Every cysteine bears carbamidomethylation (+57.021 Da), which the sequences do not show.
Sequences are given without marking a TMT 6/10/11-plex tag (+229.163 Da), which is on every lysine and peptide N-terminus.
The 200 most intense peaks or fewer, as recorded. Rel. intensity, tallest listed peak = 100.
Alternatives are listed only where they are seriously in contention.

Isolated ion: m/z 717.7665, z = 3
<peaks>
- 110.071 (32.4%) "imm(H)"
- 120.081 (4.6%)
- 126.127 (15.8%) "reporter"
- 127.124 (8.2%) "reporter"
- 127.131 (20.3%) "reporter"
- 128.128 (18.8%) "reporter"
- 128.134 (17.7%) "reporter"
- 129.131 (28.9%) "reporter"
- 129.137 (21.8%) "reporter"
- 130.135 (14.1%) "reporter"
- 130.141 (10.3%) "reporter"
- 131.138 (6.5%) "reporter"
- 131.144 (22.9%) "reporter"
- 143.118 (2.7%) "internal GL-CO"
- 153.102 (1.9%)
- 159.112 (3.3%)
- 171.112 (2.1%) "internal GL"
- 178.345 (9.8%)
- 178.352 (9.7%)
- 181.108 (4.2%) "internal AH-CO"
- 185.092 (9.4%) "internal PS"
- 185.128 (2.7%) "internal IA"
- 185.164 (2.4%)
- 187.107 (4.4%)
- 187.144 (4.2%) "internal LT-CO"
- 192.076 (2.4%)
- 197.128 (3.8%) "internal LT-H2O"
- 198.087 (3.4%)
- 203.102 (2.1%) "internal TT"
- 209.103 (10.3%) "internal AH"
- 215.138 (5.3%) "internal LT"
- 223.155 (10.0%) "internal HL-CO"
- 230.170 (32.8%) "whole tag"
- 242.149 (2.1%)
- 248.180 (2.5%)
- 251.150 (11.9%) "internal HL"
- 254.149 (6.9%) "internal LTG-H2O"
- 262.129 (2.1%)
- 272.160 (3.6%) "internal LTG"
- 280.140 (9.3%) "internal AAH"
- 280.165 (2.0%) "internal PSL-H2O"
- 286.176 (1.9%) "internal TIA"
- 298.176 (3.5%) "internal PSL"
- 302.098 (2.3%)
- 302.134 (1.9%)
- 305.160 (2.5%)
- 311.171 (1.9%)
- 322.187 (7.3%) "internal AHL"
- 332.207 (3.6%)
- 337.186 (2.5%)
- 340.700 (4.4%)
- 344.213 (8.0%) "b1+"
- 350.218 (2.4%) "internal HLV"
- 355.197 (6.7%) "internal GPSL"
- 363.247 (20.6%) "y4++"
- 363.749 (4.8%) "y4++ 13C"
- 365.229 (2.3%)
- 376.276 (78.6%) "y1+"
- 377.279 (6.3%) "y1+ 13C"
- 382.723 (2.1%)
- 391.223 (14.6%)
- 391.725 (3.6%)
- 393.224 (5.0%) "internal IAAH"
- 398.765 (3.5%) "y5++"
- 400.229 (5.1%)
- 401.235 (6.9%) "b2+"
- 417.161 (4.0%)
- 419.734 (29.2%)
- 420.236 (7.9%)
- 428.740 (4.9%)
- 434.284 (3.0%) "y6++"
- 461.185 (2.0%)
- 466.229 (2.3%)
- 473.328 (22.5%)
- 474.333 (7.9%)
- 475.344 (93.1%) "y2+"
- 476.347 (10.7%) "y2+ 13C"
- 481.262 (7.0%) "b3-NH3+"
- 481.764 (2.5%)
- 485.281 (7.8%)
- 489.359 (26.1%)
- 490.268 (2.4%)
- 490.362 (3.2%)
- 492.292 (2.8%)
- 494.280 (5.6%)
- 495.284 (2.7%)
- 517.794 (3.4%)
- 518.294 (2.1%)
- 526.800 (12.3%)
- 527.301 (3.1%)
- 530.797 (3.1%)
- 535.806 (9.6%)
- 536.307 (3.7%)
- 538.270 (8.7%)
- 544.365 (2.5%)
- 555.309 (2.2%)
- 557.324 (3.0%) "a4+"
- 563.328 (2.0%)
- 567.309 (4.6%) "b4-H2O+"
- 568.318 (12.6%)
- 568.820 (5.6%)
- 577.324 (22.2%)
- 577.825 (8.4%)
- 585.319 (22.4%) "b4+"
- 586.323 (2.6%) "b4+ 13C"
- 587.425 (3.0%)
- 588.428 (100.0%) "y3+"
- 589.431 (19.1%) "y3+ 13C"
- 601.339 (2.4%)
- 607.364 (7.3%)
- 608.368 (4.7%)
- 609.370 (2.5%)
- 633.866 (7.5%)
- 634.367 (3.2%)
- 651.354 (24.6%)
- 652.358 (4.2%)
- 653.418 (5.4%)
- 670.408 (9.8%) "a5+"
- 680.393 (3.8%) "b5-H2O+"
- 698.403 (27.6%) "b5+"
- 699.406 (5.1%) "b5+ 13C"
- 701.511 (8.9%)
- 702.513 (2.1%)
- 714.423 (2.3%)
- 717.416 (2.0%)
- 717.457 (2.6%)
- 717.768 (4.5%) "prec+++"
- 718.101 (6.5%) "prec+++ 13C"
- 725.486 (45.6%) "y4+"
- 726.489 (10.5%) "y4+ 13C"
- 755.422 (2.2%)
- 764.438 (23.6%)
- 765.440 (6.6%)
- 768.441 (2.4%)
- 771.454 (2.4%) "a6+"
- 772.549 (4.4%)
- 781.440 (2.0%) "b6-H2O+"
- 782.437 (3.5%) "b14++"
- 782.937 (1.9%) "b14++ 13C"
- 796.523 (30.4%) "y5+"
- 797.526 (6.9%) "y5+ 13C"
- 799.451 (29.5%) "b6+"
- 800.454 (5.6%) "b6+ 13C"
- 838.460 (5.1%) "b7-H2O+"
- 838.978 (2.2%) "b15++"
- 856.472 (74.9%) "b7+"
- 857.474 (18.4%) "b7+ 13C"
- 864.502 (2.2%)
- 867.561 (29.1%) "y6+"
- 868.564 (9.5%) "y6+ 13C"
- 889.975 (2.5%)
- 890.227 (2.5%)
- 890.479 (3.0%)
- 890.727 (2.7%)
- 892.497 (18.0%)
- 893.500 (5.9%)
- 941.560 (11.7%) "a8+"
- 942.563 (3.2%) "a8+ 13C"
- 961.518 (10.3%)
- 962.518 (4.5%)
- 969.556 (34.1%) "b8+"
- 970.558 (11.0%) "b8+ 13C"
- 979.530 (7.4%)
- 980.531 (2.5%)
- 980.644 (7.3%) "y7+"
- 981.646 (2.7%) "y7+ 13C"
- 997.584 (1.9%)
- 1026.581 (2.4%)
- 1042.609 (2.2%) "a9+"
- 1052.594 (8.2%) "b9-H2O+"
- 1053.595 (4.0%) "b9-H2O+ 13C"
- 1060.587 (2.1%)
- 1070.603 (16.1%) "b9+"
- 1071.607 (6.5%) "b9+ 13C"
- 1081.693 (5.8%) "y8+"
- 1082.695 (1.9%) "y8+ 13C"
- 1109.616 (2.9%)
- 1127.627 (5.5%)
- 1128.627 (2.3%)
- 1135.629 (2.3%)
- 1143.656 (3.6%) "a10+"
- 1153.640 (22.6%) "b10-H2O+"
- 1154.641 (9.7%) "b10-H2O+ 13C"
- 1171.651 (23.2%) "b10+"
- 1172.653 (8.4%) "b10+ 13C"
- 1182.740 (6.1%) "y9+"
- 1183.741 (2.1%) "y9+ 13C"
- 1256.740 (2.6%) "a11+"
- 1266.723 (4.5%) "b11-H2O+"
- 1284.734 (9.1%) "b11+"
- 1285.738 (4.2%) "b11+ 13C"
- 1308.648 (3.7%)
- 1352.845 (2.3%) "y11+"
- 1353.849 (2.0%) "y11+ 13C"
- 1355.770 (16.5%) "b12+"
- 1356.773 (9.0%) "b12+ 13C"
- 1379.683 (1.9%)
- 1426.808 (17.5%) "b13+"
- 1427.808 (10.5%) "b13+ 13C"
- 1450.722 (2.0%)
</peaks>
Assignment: NGPSLTGLTTIAAHLVK [near certain]
Mods: only the fixed ones | Bonds covered: 15 of 16 | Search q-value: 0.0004 | Precursor neutral mass: 2150.278 Da | Cleavage: one end was not made by the enzyme | Order not shown by the fragments: P3-S4

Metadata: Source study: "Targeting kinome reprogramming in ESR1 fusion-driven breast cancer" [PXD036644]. The study covers Homo sapiens and Mus musculus. Cleavage enzyme: trypsin. Instrument = LTQ Orbitrap; fragmentation = HCD.